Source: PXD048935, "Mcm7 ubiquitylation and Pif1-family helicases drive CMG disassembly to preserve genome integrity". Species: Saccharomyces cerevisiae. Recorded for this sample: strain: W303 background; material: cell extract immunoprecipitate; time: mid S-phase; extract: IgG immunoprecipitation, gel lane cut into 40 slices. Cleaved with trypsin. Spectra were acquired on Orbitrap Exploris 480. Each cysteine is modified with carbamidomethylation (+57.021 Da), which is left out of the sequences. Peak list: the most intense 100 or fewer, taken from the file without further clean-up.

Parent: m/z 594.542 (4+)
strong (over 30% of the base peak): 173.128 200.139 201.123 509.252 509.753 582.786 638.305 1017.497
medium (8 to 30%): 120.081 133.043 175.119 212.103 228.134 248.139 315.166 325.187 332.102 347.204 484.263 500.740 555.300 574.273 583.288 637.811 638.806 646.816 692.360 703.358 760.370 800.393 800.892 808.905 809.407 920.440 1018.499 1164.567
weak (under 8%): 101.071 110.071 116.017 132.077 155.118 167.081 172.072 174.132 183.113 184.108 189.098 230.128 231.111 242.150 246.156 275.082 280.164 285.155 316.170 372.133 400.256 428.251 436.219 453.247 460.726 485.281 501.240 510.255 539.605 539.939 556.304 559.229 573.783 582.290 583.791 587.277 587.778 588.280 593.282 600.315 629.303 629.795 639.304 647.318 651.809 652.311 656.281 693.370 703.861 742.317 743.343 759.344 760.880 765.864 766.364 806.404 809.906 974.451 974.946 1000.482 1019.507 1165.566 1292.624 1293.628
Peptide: SLNIGNCPNIQFPNNHAHTAR - very strong, 99%
Chemical formula: C100H155N35O31S; Theoretical neutral mass: 2374.1349 Da; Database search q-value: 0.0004; Measured neutral mass: 2374.139 Da; Order not shown by the fragments: S1-L2, G5-C7, P8-N9
Assigned peaks: 101.07 (immonium Q) | 110.07 (immonium H) | 120.08 (immonium F) | 133.04 (immonium C(cam)) | 172.07 (int(GN)) | 173.13 (a2) | 174.13 (a2 isotope) | 175.12 (y1) | 183.11 (b2-H2O) | 184.11 (int(PN-CO)) | 200.14 (int(LN-CO)) | 201.12 (b2) | 212.10 (int(PN)) | 228.13 (int(LN)) | 242.15 (int(IQ)) | 246.16 (y2) | 275.08 (int(NC)) | 285.16 (int(NIG)) | 315.17 (b3) | 316.17 (b3 isotope) | 325.19 (int(PNI)) | 332.10 (int(GNC)) | 347.20 (y3) | 372.13 (int(NCP)) | 400.26 (a4) | 428.25 (b4) | 453.25 (int(PNIQ)) | 460.73 (y8 2+) | 484.26 (y4) | 500.74 (y9-NH3 2+) | 501.24 (y9-NH3 2+ isotope) | 509.25 (y9 2+) | 509.75 (y9 2+ isotope) | 510.26 (y9 2+ 2nd isotope) | 539.61 (y14 3+) | 539.94 (y14 3+ isotope) | 555.30 (y5) | 556.30 (y5 isotope) | 573.78 (y10-H2O 2+) | 574.27 (y10-NH3 2+) | 582.29 (b6-NH3) | 582.79 (y10 2+) | 583.29 (y10 2+ isotope) | 583.79 (y10 2+ 2nd isotope) | 600.32 (int(PNIQF)) | 637.81 (y11-H2O 2+) | 638.31 (y11-NH3 2+) | 638.81 (y11-NH3 2+ isotope) | 639.30 (y11-NH3 2+ 2nd isotope) | 646.82 (y11 2+) | 647.32 (y11 2+ isotope) | 692.36 (y6) | 703.36 (y12 2+) | 703.86 (y12 2+ isotope) | 742.32 (b7-NH3) | 759.34 (b7) | 800.39 (y14-NH3 2+) | 800.89 (y14-NH3 2+ isotope) | 806.40 (y7) | 808.91 (y14 2+) | 809.41 (y14 2+ isotope) | 809.91 (y14 2+ 2nd isotope) | 920.44 (y8) | 974.45 (y17 2+) | 974.95 (y17 2+ isotope) | 1017.50 (y9) | 1018.50 (y9 isotope) | 1019.51 (y9 2nd isotope) | 1164.57 (y10) | 1165.57 (y10 isotope) | 1292.62 (y11) | 1293.63 (y11 isotope)